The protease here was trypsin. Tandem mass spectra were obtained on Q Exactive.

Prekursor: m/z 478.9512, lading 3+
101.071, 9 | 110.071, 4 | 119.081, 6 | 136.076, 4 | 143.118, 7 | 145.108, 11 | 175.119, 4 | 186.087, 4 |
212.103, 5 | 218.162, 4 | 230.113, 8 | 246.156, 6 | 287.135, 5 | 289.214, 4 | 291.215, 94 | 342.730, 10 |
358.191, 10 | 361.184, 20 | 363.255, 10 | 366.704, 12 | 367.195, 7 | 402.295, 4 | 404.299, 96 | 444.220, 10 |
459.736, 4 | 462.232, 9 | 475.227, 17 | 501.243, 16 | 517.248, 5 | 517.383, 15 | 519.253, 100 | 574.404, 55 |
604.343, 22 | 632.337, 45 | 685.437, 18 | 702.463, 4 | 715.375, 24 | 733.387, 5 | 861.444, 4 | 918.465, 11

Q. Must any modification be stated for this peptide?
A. Yes; an iTRAQ 4-plex tag on the N-terminus and an iTRAQ 4-plex tag on K11.

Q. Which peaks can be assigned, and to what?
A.
291.215,y1
404.299,y2
517.383,y3
574.404,y4
702.463,y5
246.156,b1
361.184,b2
462.232,b3
519.253,b4
632.337,b5
733.387,b6
861.444,b7
918.465,b8
685.437,y5-NH3
444.220,b3-H2O
501.243,b4-H2O
715.375,b6-H2O
218.162,a1
604.343,a5
186.087,int(QG)
212.103,int(TQ-H2O)
230.113,int(TQ)
287.135,int(TQG)
101.071,immonium Q
145.108,cleaved tag

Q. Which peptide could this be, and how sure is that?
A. (itraq4)-TDTGLTQGLLK(itraq4) (confidence 99%)

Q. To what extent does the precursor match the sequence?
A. The theoretical value, m/z 478.9517, yields a relative error of -1.1 ppm.